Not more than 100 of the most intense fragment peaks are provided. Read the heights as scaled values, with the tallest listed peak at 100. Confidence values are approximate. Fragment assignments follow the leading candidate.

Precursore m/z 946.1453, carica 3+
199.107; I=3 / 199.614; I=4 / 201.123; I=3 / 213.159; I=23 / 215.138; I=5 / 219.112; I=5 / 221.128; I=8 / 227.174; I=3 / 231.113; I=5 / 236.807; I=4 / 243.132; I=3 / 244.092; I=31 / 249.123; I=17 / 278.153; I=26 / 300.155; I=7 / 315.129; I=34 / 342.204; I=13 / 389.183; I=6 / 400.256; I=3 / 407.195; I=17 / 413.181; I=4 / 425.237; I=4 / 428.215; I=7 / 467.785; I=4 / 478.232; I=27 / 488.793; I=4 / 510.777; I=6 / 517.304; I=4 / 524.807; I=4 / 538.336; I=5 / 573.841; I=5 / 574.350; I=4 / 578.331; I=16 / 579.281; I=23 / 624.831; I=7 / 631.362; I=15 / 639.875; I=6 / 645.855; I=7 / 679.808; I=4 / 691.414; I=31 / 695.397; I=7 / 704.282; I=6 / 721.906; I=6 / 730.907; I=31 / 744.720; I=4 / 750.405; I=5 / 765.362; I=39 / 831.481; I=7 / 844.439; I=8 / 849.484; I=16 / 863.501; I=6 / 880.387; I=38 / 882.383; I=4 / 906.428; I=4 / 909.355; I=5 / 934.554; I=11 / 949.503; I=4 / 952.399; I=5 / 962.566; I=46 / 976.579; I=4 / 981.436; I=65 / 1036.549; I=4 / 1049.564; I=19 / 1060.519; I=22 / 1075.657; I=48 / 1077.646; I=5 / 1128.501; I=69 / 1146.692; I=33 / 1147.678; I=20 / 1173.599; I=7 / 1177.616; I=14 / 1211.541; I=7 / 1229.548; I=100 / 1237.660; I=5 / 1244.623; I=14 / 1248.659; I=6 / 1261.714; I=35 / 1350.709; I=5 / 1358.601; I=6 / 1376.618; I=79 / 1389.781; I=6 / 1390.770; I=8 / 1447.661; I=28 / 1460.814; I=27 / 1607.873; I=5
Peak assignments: y2+ (278.153) | y3+ (407.195) | y4+ (478.232) | y5+ (579.281) | y6+ (765.362) | y7+ (880.387) | y8+ (981.436) | y9+ (1128.501) | y10+ (1229.548) | y11+ (1376.618) | y12+ (1447.661) | b2+ (213.159) | b3+ (342.204) | b5+ (578.331) | b6+ (691.414) | b8+ (849.484) | b9+ (962.566) | b10+ (1075.657) | b10++ (538.336) | b11+ (1146.692) | b11++ (573.841) | b12+ (1261.714) | b12++ (631.362) | b13+ (1389.781) | b13++ (695.397) | b14+ (1460.814) | b14++ (730.907) | b15+ (1607.873) | b19++ (1036.549) | y3-H2O+ (389.183) | y10-H2O+ (1211.541) | y11-H2O+ (1358.601) | y11-H2O++ (679.808) | b8-H2O+ (831.481) | b14-H2O++ (721.906) | internal-TL (215.138) | internal-AF (219.112) | internal-FT-CO (221.128) | internal-LL (227.174) | internal-FT-H2O (231.113) | internal-IE (243.132) | internal-DQ (244.092) | internal-FT (249.123) | internal-LAD (300.155) | internal-ADQ (315.129) | internal-LADQ (428.215)
Rank 1: VIEVHIGTLLADQAFTFTDWTAEMK (99%)
Modifications: none; Formula: C130H198N30O39S; Precursor mass error: -0.4 ppm; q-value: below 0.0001; Protein: Aconitase (Pden_4567, A1BAT6); Protein positions: 609-633; Organism: Paracoccus denitrificans; Measured neutral mass: 2835.414 Da; Order not shown by the fragments: V1-I2, V4-H5, G7-T8, M24-K25

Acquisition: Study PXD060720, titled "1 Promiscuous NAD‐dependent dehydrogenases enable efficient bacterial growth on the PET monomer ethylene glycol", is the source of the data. The sample under study is from Paracoccus denitrificans SD1. The sample: material: cells. The digestion used trypsin. The fragmentation method was HCD, and the measurements were made on Orbitrap Exploris 480.